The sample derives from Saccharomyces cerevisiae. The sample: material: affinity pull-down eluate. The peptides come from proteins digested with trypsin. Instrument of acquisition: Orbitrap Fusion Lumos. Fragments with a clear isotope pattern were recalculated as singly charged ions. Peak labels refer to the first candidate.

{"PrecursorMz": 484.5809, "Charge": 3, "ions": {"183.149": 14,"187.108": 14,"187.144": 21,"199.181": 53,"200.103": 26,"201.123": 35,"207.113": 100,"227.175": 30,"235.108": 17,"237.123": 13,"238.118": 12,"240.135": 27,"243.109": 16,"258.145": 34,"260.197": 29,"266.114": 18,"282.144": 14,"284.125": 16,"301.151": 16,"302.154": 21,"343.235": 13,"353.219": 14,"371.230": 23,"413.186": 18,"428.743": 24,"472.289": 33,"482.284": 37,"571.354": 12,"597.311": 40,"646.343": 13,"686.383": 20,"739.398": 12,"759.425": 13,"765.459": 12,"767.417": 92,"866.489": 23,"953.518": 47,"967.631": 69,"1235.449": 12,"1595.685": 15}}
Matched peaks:
207.11	a2
235.11	b2
482.28	y4
597.31	y5
767.42	y7
866.49	y8
953.52	y9
Proposed sequence: SFYTSVGIDGLHR [0.99]
Chemical formula: C65H98N18O20; Theoretical neutral mass: 1450.7205 Da; Matched intensity: 33%; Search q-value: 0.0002; Order not fixed by the main ion series: S1-F2, Y3-T4, G7-I8, G10-R13